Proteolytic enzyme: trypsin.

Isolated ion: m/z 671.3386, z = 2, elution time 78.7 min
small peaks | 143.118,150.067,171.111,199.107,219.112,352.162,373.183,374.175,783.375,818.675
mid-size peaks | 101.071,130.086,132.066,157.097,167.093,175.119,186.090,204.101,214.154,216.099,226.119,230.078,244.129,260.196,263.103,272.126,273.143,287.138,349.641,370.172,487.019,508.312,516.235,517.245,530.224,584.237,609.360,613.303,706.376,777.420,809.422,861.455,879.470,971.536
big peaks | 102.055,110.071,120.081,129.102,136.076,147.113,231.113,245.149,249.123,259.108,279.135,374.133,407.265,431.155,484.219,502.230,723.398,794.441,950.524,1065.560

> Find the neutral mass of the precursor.
By the relation M = (m/z − 1.00728) × 2, M is 1340.663 Da.

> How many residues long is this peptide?
Number of residues: 12.

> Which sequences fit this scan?
EFDGVANTTFLK, probability 0.99

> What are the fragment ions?
102.055: a1; 120.081: F immonium; 129.102: y1-H2O; 130.086: y1-NH3; 143.118: int(VA-CO); 147.113: y1; 157.097: int(GV); 171.111: int(VA); 216.099: int(NT); 249.123: a2; 259.108: b2-H2O; 260.196: y2; 263.103: int(FD); 272.126: int(DGV); 374.133: b3-H2O; 407.265: y3; 431.155: b4-H2O; 508.312: y4; 530.224: b5-H2O; 609.360: y5; 706.376: y6-NH3; 723.398: y6; 777.420: y7-NH3; 794.441: y7; 950.524: y9; 1065.560: y10

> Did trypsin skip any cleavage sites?
Count: 0.